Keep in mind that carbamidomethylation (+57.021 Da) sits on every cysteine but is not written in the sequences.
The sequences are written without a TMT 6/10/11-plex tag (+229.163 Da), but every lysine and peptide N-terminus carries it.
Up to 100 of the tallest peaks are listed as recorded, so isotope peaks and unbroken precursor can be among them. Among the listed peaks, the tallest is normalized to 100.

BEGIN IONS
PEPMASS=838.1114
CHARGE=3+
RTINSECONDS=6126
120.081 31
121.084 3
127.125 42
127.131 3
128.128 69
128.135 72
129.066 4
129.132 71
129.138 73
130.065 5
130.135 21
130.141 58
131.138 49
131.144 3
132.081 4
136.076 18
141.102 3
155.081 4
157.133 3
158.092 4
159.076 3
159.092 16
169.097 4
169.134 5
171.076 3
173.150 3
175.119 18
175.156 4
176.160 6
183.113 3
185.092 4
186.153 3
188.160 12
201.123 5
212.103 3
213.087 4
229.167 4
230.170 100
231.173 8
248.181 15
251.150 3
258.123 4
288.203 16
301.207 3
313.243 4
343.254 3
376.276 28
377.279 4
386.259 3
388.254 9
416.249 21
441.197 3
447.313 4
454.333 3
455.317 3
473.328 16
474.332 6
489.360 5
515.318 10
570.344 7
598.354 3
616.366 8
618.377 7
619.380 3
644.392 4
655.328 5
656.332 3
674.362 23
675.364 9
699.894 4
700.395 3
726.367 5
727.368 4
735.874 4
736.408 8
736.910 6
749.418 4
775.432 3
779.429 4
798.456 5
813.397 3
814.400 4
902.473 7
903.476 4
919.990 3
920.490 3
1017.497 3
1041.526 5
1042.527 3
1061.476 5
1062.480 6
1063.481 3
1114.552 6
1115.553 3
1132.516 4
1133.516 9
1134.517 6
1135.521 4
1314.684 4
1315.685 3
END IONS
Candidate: WVTYFN[Deamidated]KPDIDAWELR (high, 98%)
PTMs: deamidation on N6
Theoretical neutral mass: 2511.3204 Da
Precursor error: -3.2 ppm
Explained intensity: 74%
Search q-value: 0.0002
Protein: Cytochrome c oxidase subunit 5A, mitochondrial (Cox5a, P12787)
Residues: 52-67
Species: Mus musculus
Measured neutral mass: 2511.312 Da
Order taken from the database: F5-N6, I10-D11, A12-E14
Explained peaks:
m/z 120.081: immonium F
m/z 121.084: immonium F isotope
m/z 127.125: reporter ion
m/z 127.131: reporter ion
m/z 128.128: reporter ion
m/z 128.135: reporter ion
m/z 129.132: reporter ion
m/z 129.138: reporter ion
m/z 130.135: reporter ion
m/z 130.141: reporter ion
m/z 131.138: reporter ion
m/z 131.144: reporter ion
m/z 136.076: immonium Y
m/z 158.092: y(1)-NH3
m/z 159.092: immonium W
m/z 175.119: y(1)
m/z 230.170: cleaved tag
m/z 231.173: cleaved tag isotope
m/z 288.203: y(2)
m/z 388.254: a(1)
m/z 416.249: b(1)
m/z 441.197: int PDID
m/z 515.318: b(2)
m/z 570.344: int N[Deamidated]KP
m/z 598.354: b(3)-H2O
m/z 616.366: b(3)
m/z 674.362: y(5)
m/z 675.364: y(5) isotope
m/z 699.894: b(7) 2+
m/z 700.395: b(7) 2+ isotope
m/z 736.408: y(10) 2+
m/z 736.910: y(10) 2+ isotope
m/z 779.429: b(4)
m/z 902.473: y(7)
m/z 903.476: y(7) isotope
m/z 919.990: b(11) 2+
m/z 920.490: b(11) 2+ isotope
m/z 1017.497: y(8)
m/z 1041.526: b(6)
m/z 1042.527: b(6) isotope
m/z 1114.552: y(9)
m/z 1115.553: y(9) isotope

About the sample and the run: Source organism: Mus musculus. Sample conditions: material: liver. The protease here was trypsin. Instrument for these spectra: Q Exactive HF.